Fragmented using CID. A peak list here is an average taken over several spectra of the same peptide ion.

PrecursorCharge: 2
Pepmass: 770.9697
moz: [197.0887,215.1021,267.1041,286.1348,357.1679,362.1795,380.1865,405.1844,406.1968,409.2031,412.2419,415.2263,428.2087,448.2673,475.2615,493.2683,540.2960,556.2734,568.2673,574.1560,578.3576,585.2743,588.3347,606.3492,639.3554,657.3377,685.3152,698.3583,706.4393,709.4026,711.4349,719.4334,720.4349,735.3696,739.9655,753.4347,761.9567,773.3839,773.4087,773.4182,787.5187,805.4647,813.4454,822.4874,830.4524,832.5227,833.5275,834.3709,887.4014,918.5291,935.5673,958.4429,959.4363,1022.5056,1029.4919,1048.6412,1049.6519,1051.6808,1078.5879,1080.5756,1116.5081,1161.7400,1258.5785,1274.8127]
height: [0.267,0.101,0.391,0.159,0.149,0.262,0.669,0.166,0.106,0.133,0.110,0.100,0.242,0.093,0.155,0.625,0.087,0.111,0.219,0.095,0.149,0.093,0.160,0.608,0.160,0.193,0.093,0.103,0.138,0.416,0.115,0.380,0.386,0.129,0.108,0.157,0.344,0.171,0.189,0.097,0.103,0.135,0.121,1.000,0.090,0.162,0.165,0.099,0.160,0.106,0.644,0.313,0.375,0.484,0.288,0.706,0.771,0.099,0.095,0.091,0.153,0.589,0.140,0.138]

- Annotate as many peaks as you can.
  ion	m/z
y6+	709.4026
y7+	822.4874
y8+	935.5673
y9+	1048.6412
y10+	1161.7400
y11+	1274.8127
y12++	706.4393
b2+	267.1041
b3+	380.1865
b4+	493.2683
b5+	606.3492
b6+	719.4334
b7+	832.5227
y7-NH3+	805.4647
y8-NH3+	918.5291
b3-H2O+	362.1795
b4-H2O+	475.2615
b5-H2O+	588.3347
a5+	578.3576
parent-H2O++	761.9567
b7+ isotope	833.5275
y9+ isotope	1049.6519

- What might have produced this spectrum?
  - EHLILLLANVHIR (prob. 99%)

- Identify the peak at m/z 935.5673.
  Assignment for m/z 935.5673: y8+, i.e. the last 8 residues (LLANVHIR), charge 1+.

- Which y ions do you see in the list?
  y6, y7, y8, y9, y10, y11 and y12.